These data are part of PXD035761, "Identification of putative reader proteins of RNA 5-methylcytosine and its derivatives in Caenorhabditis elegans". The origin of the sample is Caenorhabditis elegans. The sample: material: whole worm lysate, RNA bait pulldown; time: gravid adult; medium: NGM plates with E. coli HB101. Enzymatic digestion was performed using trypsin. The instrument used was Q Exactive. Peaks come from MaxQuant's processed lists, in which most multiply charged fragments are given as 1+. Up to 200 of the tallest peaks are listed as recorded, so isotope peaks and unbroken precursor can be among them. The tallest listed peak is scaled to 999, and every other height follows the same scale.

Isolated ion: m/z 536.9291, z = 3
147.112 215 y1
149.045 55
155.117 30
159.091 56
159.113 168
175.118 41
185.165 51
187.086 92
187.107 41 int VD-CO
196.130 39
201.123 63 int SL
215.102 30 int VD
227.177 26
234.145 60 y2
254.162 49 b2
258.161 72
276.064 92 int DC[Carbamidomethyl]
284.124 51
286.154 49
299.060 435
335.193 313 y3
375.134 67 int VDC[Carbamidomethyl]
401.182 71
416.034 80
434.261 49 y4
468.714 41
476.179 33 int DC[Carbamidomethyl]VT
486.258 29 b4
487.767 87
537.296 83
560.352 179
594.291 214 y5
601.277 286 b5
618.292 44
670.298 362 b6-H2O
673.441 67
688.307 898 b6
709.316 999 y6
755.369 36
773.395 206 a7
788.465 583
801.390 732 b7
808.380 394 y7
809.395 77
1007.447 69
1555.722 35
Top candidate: RPTMN[Deamidated]SLVDC[Carbamidomethyl]VTSK (very strong)
Modified residues: deamidation on N5 and carbamidomethylation on C10
Elemental formula: C65H113N19O24S2
Calculated mass: 1607.7647 Da
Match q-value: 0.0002
Protein match: Multifunctional protein pyr-1 (pyr-1, Q18990)
Location: 1458-1471
Taxon: Caenorhabditis elegans
Order taken from the database: R1-P2, T3-M4